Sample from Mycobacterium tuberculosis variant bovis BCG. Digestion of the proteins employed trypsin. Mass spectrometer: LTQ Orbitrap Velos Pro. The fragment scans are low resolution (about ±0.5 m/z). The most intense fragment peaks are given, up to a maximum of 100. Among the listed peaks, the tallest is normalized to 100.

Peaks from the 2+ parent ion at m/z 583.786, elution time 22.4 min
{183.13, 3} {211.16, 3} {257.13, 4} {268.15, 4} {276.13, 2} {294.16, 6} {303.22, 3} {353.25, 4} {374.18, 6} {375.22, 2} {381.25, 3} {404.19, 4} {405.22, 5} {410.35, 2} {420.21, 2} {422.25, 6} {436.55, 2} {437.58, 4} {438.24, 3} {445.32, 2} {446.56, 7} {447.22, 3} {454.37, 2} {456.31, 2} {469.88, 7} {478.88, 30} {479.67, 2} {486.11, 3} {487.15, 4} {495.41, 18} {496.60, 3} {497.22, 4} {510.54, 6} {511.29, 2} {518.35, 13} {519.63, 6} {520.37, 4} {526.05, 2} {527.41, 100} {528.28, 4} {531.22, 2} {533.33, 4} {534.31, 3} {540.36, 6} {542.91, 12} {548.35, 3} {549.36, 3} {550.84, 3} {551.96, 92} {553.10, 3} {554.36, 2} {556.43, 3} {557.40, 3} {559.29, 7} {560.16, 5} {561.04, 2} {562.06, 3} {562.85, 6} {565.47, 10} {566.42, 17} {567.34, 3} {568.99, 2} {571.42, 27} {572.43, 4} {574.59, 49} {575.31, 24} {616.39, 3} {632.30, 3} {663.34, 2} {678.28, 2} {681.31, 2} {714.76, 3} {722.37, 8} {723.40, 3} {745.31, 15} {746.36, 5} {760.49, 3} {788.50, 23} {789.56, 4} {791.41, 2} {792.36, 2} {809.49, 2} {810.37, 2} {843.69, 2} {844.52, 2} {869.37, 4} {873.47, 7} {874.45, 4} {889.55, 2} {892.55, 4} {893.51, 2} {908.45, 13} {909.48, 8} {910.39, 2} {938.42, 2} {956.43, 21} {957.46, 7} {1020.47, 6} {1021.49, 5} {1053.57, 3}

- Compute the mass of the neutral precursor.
  1165.557 Da, found by subtracting 1.00728 from the m/z and multiplying the difference by 2.

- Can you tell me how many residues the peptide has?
  9 residues.

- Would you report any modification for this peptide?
  Yes; oxidation on M4.

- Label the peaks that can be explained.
  y2	294.16
y3	422.25
y4	559.29
y5	722.37
y6	869.37
y7	956.43
y7 2+	478.88
y8	1053.57
y8 2+	527.41
b2	211.16
b6	745.31
b7	873.47
b8	1020.47
y2-H2O	276.13
y3-H2O	404.19
y3-NH3	405.22
y7-H2O	938.42
y8-H2O 2+	518.35
a2	183.13
precursor-H2O 2+	574.59
y5 isotope	723.40
b6 isotope	746.36
b7 isotope	874.45
y7 isotope	957.46
b8 isotope	1021.49

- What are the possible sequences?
  LPSM(ox)YHQFK
Reliability: 0.99